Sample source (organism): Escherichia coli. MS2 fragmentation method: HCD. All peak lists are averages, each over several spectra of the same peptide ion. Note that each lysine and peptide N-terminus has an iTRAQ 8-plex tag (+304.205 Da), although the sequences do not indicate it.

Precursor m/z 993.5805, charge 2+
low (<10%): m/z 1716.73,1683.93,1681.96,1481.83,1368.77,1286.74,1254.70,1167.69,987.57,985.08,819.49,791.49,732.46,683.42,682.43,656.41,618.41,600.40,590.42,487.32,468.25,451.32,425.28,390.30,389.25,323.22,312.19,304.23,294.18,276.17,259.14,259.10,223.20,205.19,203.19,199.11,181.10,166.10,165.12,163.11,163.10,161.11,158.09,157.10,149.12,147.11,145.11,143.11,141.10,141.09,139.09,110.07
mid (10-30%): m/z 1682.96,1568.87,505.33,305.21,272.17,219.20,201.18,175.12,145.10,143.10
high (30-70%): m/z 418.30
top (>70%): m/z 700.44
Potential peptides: {"ISINSPALADPTLITR": "99%"}
Calculated monoisotopic mass: 1985.1464 Da
Intensity explained: 61%
Protein: Imidazole glycerol phosphate synthase subunit HisF (hisF, P60664)
Protein's organism: Escherichia coli
Fragment ions: 175.12 -> y1 | 276.17 -> y2 | 389.25 -> y3 | 700.44 -> y6 | 1167.69 -> y11 | 1254.70 -> y12 | 1368.77 -> y13 | 1481.83 -> y14 | 1568.87 -> y15 | 418.30 -> b1 | 505.33 -> b2 | 618.41 -> b3 | 732.46 -> b4 | 819.49 -> b5 | 987.57 -> b7 | 1286.74 -> b10 | 158.09 -> y1-NH3 | 259.14 -> y2-NH3 | 682.43 -> y6-H2O | 683.42 -> y6-NH3 | 487.32 -> b2-H2O | 600.40 -> b3-H2O | 390.30 -> a1 | 590.42 -> a3 | 791.49 -> a5 | 985.08 -> prec-NH3++ | 181.10 -> int(PT-H2O) | 199.11 -> int(PT) | 294.18 -> int(PTL-H2O) | 312.19 -> int(PTL) | 425.28 -> int(PTLI) | 468.25 -> int(PALAD) | 305.21 -> tag ion